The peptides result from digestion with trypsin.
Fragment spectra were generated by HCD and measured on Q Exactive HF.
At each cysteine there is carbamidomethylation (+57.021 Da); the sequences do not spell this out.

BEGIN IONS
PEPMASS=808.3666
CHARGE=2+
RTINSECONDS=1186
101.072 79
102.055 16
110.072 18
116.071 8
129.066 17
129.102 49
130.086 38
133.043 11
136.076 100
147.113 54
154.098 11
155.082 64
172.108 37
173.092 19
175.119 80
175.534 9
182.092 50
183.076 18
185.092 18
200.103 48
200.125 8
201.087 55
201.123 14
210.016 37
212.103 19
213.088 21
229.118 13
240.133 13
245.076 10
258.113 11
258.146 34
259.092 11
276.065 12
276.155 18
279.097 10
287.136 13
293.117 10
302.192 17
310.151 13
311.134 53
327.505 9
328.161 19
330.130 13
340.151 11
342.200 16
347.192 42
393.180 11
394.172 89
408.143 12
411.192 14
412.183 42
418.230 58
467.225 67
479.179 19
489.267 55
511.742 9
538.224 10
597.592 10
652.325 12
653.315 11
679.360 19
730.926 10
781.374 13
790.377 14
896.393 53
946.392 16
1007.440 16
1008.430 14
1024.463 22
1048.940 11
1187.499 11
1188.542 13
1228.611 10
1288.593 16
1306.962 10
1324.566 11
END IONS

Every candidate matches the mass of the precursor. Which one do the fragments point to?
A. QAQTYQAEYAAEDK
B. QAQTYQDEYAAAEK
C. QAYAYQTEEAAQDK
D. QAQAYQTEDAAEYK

Best fit: B
Looking at matched b and y ions, we get 7 for A, 11 for B, 2 for C and 4 for D.

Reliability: 99%
Peak assignments:
ion	m/z
y1	147.11
y2	276.16
y3	347.19
y4	418.23
y5	489.27
y6	652.33
y7	781.37
y8	896.39
y9	1024.46
b2	200.10
b3	328.16
y1-18	129.10
y1-17	130.09
y2-18	258.15
y9-17	1007.44
b2-18	182.09
b2-17	183.08
b3-18	310.15
b3-17	311.13
b4-17	412.18
b8-18	946.39
a1	101.07
a2	172.11
int(AE-28)	173.09
int(AE)	201.09
int(DE)	245.08
int(DEY)	408.14
int(DEYA)	479.18
immonium E	102.06
immonium Y	136.08